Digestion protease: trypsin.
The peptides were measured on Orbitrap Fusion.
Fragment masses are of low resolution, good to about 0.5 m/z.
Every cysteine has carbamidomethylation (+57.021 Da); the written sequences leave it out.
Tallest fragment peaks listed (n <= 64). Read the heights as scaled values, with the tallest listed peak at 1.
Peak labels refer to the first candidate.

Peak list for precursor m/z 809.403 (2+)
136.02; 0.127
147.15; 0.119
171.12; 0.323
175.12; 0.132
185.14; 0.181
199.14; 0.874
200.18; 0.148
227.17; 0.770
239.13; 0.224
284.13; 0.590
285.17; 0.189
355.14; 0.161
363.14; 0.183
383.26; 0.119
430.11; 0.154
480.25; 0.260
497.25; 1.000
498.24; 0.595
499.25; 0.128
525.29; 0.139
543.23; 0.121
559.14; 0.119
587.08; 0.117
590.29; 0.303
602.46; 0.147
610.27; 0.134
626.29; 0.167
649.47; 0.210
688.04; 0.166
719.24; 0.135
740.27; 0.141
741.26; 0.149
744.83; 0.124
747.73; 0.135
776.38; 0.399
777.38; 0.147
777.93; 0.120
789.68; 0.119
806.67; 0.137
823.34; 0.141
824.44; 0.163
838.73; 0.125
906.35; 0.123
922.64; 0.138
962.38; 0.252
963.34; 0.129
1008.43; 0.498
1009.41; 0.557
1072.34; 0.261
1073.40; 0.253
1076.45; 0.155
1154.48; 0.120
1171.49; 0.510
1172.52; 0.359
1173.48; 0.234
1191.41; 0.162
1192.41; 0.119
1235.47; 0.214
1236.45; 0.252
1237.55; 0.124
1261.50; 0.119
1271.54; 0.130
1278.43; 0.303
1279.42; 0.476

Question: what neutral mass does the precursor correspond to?
Evaluating 2 × (m/z − 1.00728) gives 1616.791 Da.

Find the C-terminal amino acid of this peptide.
Lysine [K].

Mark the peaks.
147.15 y1 +K; 363.14 y3 +SE; 590.29 y5 +NL; 719.24 y6 +E; 776.38 y7 +G; 962.38 y9 +GE; 1076.45 y10 +N; 1191.41 y11 +D; 1278.43 y12 +S; 227.17 b2 +IL; 1261.50 y12-NH3; 824.44 b8-H2O; 199.14 a2; 777.38 y7 M+1; 963.34 y9 M+1; 1192.41 y11 M+1

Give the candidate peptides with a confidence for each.
ILISDNGEGENLSEK
Match confidence: firm, 99%

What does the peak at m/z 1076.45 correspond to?
m/z 1076.45 is assigned as y10, that is, the last 10 residues (NGEGENLSEK), charge 1+.

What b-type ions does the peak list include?
b2.

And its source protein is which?
Methyltransferase type 11 (Tery_1361, Q116A1), residues 695 to 709.

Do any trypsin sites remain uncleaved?
The peptide contains none.